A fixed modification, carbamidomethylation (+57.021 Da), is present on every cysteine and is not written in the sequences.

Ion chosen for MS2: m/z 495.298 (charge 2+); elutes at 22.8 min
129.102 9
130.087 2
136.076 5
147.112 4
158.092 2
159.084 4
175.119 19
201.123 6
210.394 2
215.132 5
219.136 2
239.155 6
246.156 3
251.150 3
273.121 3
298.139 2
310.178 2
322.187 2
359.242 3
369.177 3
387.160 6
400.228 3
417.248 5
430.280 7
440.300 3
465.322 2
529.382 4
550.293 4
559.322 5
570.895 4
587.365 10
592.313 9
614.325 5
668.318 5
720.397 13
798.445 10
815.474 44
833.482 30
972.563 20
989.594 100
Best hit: RLAVFIDR - near certain
Mods: none | Molecular formula: C45H76N14O11 | Calculated monoisotopic mass: 988.5818 Da | Order taken from the database: A3-V4, I6-D7
Identified fragments:
158.092	y1-NH3+
175.119	y1+
273.121	y2-NH3+
417.248	y7++
440.300	b4+
550.293	y4+
587.365	b5+
720.397	y6+
798.445	b7-NH3+
815.474	b7+
833.482	y7+

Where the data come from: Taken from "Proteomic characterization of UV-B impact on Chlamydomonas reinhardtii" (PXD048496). In terms of species, the sample is from Chlamydomonas reinhardtii. Recorded for this sample: material: cells, membrane-enriched pellet; treatment: UV-B; time: 16 h; medium: High Salt Medium. The digesting enzyme was trypsin. Tandem mass spectra were obtained on Q Exactive HF.